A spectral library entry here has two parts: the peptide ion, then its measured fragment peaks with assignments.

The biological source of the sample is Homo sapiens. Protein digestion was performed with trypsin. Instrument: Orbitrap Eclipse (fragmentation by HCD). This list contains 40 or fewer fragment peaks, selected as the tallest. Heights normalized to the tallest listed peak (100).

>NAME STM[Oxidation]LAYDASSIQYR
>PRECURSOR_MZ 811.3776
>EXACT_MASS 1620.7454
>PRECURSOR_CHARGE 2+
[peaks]
1102.510, Intensität 100 (y9)
939.455, Intensität 68 (y8)
1174.554, Intensität 63
1173.565, Intensität 55 (y10)
824.413, Intensität 43 (y7)
940.445, Intensität 39
229.034, Intensität 32
336.122, Intensität 30 (b3)
1286.644, Intensität 27 (y11)
449.206, Intensität 21 (b4)
753.391, Intensität 20 (y6)
261.128, Intensität 19 (internal M[Oxidation]L)
747.422, Intensität 18
666.354, Intensität 18 (y5)
318.110, Intensität 16 (b3-H2O)
1287.627, Intensität 16
520.241, Intensität 15 (b5)
332.165, Intensität 15 (internal M[Oxidation]LA)
406.197, Intensität 14
242.149, Intensität 14 (internal IQ)
129.102, Intensität 14
175.119, Intensität 12 (y1)
825.428, Intensität 11
745.420, Intensität 11
120.048, Intensität 10
492.244, Intensität 10 (internal SIQY)
270.182, Intensität 9
357.676, Intensität 9
681.676, Intensität 9
450.012, Intensität 8
233.794, Intensität 8
349.893, Intensität 8
Est. probability: 99%